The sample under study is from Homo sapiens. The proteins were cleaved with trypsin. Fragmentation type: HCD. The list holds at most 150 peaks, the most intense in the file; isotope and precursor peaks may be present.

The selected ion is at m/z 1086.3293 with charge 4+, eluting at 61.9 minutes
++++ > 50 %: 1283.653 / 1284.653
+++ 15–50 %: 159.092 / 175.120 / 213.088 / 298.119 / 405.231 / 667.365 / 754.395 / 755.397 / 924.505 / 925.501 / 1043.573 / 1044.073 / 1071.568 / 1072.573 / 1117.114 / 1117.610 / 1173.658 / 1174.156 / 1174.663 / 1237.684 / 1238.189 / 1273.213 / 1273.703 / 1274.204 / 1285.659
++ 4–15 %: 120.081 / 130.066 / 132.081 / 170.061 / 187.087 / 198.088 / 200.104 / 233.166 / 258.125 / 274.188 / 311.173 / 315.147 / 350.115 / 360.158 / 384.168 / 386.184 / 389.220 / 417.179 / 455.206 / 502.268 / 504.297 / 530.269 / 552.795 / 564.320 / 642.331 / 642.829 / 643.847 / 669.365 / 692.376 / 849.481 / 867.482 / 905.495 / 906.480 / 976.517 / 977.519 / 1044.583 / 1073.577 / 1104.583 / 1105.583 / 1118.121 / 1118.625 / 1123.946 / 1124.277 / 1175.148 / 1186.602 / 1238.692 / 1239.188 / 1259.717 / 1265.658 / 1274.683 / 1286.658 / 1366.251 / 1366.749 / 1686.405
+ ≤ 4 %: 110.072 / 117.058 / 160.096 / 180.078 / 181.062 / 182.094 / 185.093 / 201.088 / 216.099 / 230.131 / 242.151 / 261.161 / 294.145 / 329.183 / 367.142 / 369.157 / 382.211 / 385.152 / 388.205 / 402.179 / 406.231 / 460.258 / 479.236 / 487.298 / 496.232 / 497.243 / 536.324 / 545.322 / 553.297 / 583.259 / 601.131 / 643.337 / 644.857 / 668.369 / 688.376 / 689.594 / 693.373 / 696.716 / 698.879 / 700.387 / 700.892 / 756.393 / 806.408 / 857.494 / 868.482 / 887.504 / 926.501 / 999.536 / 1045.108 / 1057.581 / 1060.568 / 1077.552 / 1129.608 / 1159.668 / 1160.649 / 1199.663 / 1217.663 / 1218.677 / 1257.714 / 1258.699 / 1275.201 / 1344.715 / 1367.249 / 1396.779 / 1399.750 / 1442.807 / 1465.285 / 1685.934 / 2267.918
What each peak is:
y1 +R 175.120
y2 +V 274.188
y3 +M 405.231
y4 +V 504.297
y5 +Y 667.365
y6 +S 754.395
y7 +I 867.482
y8 +G 924.505
y9 +F 1071.568
y10 +D 1186.602
y11 +P 1283.653
y11++ 642.331
y12++ +L 698.879
b5 564.320
b6 +Q 692.376
b7 +N 806.408
b8 +V 905.495
b9 +A 976.517
b10 +Q 1104.583
b10++ 552.795
b11 +L 1217.663
b19++ 1043.573
b20++ +F 1117.114
b21++ +I 1173.658
b22++ +Q 1237.684
b23++ +A 1273.213
b24++ +W 1366.251
y3-NH3 388.205
y7-H2O 849.481
y8-H2O 906.480
y11-H2O 1265.658
b11-H2O 1199.663
b12-H2O++ 643.847
b13-H2O++ 700.387
b26-NH3++ 1465.285
a5 536.324
internal-PD-CO 185.093
internal-QS-H2O 198.088
internal-AQ 200.104
internal-EA 201.088
internal-PD 213.088
internal-QS 216.099
internal-AW-CO 230.131
internal-FI-CO 233.166
internal-QL 242.151
internal-AW 258.125
internal-FI 261.161
internal-QLS-H2O 311.173
internal-WQ 315.147
internal-QLS 329.183
internal-PDF 360.158
internal-WQS-H2O 384.168
internal-QAW 386.184
internal-FIQ 389.220
internal-WQS 402.179
internal-PDFG 417.179
internal-FIQA 460.258
internal-HQNV 479.236
internal-QLRF 545.322
imm H 110.072
imm F 120.081
imm W 159.092
imm W isotope 160.096
y3 isotope 406.231
b10++ isotope 553.297
y11++ isotope 642.829
y11++ 2nd isotope 643.337
y5 isotope 668.369
b6 isotope 693.373
b13-H2O++ isotope 700.892
y6 isotope 755.397
y6 2nd isotope 756.393
y7 isotope 868.482
y8 isotope 925.501
y8 2nd isotope 926.501
b9 isotope 977.519
b19++ isotope 1044.073
b19++ 2nd isotope 1044.583
y9 isotope 1072.573
y9 2nd isotope 1073.577
b10 isotope 1105.583
b20++ isotope 1117.610
b20++ 2nd isotope 1118.121
b20++ 3rd isotope 1118.625
b21++ isotope 1174.156
b21++ 2nd isotope 1174.663
b11 isotope 1218.677
b22++ isotope 1238.189
b22++ 2nd isotope 1238.692
b22++ 3rd isotope 1239.188
b23++ isotope 1273.703
b23++ 2nd isotope 1274.204
y11 isotope 1284.653
y11 2nd isotope 1285.659
y11 3rd isotope 1286.658
b24++ isotope 1366.749
b24++ 2nd isotope 1367.249
Best hit: ILEAHQNVAQLSLAEAQLRFIQAWQSLPDFGISYVMVR, 0.99
Chemical formula: C198H309N53O55S | Calculated mass: 4341.2732 Da | Explained intensity: 83% | Bonds covered: 25 of 37 | Protein match: Fermitin family homolog 3 (FERMT3, Q86UX7) | Residues: 524-561 | Organism: Homo sapiens | Precursor neutral mass: 4341.288 Da | Stretches of unproven order: I1-H5, S12-R19, Q25-S26